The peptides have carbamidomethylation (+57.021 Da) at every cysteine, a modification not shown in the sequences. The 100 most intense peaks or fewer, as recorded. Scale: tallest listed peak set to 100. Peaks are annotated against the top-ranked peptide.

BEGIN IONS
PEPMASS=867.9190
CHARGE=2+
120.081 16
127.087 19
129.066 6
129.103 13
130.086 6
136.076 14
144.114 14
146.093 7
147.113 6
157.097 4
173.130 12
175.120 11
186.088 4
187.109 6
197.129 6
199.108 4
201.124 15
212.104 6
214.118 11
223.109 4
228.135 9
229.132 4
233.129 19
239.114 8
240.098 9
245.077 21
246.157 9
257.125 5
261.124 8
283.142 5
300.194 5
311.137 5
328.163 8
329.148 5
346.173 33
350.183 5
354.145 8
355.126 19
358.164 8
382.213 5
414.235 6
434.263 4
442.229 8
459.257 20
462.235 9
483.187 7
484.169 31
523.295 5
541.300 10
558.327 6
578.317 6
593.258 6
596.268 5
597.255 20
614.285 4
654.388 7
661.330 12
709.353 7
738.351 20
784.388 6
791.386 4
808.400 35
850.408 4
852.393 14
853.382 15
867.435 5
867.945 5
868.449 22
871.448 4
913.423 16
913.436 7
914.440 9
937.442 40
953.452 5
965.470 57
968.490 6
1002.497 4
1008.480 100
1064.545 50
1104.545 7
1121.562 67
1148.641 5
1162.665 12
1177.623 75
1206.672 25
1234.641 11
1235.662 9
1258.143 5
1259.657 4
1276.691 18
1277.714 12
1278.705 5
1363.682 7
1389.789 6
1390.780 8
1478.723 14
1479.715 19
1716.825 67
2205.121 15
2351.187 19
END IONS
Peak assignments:
175.120	y1 +R
246.157	y2 +A
462.235	y4 +SE
661.330	y6 +AQ
808.400	y7 +F
937.442	y8 +E
1008.480	y9 +A
1121.562	y10 +L
1234.641	y11 +L
1363.682	y12 +E
1478.723	y13 +D
257.125	b2 +QQ
614.285	b5 +DEL
791.386	y7-NH3
1104.545	y10-NH3
239.114	b2-H2O
240.098	b2-NH3
354.145	b3-H2O
355.126	b3-NH3
483.187	b4-H2O
484.169	b4-NH3
596.268	b5-H2O
597.255	b5-NH3
709.353	b6-H2O
229.132	a2
358.164	int DEL
120.081	imm. F
1479.715	y13 13C
Top candidate: QQDELLAEFAQSEAR
Confidence: 99%
Lower-ranked matches: none
PTMs: none; Error: +0.8 ppm; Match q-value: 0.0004; Protein's organism: Enterobacter cloacae; Observed mass: 1733.823 Da

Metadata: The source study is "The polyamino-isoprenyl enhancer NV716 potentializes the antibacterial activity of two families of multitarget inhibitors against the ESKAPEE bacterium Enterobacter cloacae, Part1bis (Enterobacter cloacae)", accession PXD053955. The sample originates from Enterobacter cloacae. Recorded for this sample: strain: ATCC 23355; material: cell lysate; extract: streptavidin enrichment of click-labelled proteins. The digesting enzyme was trypsin. Acquisition was done on Q Exactive Plus. The peak lists were processed by MaxQuant, which moves fragments of known charge to their 1+ m/z.